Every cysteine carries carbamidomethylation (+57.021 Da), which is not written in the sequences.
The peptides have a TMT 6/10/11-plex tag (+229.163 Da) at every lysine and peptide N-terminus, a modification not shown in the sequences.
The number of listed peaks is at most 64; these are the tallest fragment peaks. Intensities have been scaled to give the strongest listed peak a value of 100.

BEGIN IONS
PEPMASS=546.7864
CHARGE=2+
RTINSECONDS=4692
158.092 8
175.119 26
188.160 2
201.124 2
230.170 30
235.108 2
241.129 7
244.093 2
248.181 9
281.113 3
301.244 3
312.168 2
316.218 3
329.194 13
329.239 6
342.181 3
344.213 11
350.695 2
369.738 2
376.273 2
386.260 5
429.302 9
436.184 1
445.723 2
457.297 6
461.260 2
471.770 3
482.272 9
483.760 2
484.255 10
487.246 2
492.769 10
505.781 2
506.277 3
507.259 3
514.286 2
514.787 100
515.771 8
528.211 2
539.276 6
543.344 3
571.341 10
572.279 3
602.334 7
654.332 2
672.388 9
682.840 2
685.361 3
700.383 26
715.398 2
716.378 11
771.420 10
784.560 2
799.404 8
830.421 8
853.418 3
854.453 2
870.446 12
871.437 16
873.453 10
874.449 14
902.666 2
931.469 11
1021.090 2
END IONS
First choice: NINEAM[Oxidation]R [0.98]
PTMs: oxidation on M6 | Chemical formula: C41[13C]4H78N13[15N]O15S | Theoretical neutral mass: 1091.5596 Da | Mass error: -1.3 ppm | Bonds covered: 6 of 6 | Protein: Ras-related protein Rab-7L1 (RAB29, O14966) | Protein positions: 161-167 | Observed mass: 1091.558 Da
Labelled peaks:
158.092 → y1-NH3+
175.119 → y1+
230.170 → cleaved tag
316.218 → a1+
329.194 → y3-CH4SO+
344.213 → b1+
429.302 → a2+
457.297 → b2+
514.787 → p-CH4SO++
543.344 → a3+
571.341 → b3+
572.279 → y5-CH4SO+
672.388 → a4+
685.361 → y6-CH4SO+
700.383 → b4+
771.420 → b5+
854.453 → b6-CH4SO+

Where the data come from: Taxon: Homo sapiens. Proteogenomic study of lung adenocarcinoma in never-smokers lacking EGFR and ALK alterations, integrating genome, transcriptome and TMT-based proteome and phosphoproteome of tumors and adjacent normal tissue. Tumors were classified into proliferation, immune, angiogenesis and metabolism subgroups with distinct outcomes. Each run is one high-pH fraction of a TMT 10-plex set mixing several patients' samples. The sample: material: lung tissue; clinical group: never-smoker lung adenocarcinoma without EGFR or ALK alteration; extract: tryptic peptides, high-pH reversed-phase fraction, global proteome; fraction: 23. The enzyme used for digestion was trypsin. Mass spectrometer Q Exactive, fragmentation HCD.